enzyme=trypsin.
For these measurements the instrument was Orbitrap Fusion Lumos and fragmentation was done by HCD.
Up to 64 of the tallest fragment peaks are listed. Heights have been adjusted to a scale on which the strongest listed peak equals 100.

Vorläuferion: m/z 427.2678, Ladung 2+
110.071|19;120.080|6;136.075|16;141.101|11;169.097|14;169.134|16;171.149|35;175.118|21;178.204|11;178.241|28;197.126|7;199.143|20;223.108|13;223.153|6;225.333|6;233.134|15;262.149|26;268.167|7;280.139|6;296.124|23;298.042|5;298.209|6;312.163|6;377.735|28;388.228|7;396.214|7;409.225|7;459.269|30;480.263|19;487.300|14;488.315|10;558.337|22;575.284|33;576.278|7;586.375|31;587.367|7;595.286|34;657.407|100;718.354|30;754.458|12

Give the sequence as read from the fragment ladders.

For precursor m/z 427.2678 and charge 2+: neutral mass 852.521 Da.

y series, C-terminal residue first, counted from water plus a proton (19.018):
y1 175.118: +156.100 = R
y3 388.228: +213.110 = perhaps G + R, or N + V (order unknown)
y4 487.300: +99.072 = V
y5 586.375: +99.075 = V
y6 657.407: +71.032 = A
y7 754.458: +97.051 = P
What remains between the final y ion and the whole peptide (MH+)? 99.07 = V

b series read N-terminus first; origin at a proton (1.007):
b2 197.126: +196.119 = perhaps P + V (order unknown)
b3 268.167: +71.041 = A

These steps get as far as VPAVV<gap 213.110>R, leaving the gaps open.

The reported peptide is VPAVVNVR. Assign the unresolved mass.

NV weighs 213.111, for the gap of 213.110.
Whole peptide: calculated 852.518 Da, measured 852.521.

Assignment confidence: almost certain, 99%
Fragment assignments: 169.134 is a2+, 175.118 is y1+, 197.126 is b2+, 268.167 is b3+, 377.735 is y7++, 388.228 is y3+, 487.300 is y4+, 586.375 is y5+, 657.407 is y6+, 754.458 is y7+